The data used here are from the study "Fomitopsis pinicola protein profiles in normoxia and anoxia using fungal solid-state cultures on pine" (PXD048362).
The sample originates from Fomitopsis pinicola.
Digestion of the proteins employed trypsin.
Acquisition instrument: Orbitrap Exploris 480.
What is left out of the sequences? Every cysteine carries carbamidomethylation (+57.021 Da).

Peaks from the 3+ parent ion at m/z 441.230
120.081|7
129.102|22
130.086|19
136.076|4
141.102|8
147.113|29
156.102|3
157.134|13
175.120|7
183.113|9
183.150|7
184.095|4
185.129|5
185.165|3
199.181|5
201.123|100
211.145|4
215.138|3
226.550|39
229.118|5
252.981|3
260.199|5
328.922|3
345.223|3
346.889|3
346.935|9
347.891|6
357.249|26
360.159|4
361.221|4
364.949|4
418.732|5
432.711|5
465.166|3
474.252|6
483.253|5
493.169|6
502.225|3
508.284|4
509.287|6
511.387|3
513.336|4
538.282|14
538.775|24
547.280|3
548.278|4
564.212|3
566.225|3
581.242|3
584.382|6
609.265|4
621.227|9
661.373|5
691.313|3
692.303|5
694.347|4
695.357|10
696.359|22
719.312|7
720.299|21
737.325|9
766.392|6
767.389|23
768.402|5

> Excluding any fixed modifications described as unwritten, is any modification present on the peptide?
The answer is no.

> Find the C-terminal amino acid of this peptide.
It is lysine (K).

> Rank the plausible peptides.
DLQEDHAGVPLK (very strong)

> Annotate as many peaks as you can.
129.102 is y(1)-H2O, 130.086 is y(1)-NH3, 147.113 is y(1), 183.150 is PL-CO internal, 201.123 is a(2), 211.145 is PL internal, 229.118 is b(2), 260.199 is y(2), 357.249 is y(3), 361.221 is y(7)²⁺, 418.732 is y(8)²⁺, 474.252 is y(9)-H2O²⁺, 483.253 is y(9)²⁺, 513.336 is y(5), 538.282 is y(10)-H2O²⁺, 538.775 is y(10)-NH3²⁺, 547.280 is y(10)²⁺, 584.382 is y(6), 720.299 is b(6)-H2O

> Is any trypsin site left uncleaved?
Zero.

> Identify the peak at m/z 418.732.
The signal at m/z 418.732 corresponds to y(8)²⁺, namely the last 8 residues (DHAGVPLK), charge 2+.

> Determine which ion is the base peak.
The ion a(2) accounts for m/z 201.123: the first 2 residues (DL), charge 1+, minus CO.

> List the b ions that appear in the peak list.
b2.